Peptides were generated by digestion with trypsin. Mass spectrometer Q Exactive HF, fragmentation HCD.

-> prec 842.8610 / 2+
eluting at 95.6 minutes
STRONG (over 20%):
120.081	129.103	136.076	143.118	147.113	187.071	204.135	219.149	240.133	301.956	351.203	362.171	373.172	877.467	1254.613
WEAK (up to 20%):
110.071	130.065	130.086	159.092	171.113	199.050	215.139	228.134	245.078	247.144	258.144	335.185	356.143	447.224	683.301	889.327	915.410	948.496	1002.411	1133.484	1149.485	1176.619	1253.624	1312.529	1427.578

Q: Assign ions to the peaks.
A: 147.113 -> y1 +K, 204.135 -> y2 +G, 351.203 -> y3 +F, 889.327 -> y6 +C(cam)C(cam)W(diox), 1002.411 -> y7 +L, 1149.485 -> y8 +F, 1312.529 -> y9 +Y, 1427.578 -> y10 +D, 258.144 -> b2 +KE, 373.172 -> b3 +D, 683.301 -> b5 +YF, 129.103 -> y1-H2O, 130.086 -> y1-NH3, 240.133 -> b2-H2O, 356.143 -> b3-NH3, 245.078 -> int(ED), 120.081 -> Imm-F, 136.076 -> Imm-Y, 159.092 -> Imm-W

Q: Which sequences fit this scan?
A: KEDYFLC(cam)C(cam)W(diox)FGK
P(correct): 90%

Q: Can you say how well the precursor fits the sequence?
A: +0.8 ppm, based on a calculated m/z of 842.8604.

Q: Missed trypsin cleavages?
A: 1, C-terminal to K1.

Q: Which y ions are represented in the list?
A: y1, y2, y3, y6, y7, y8, y9 and y10.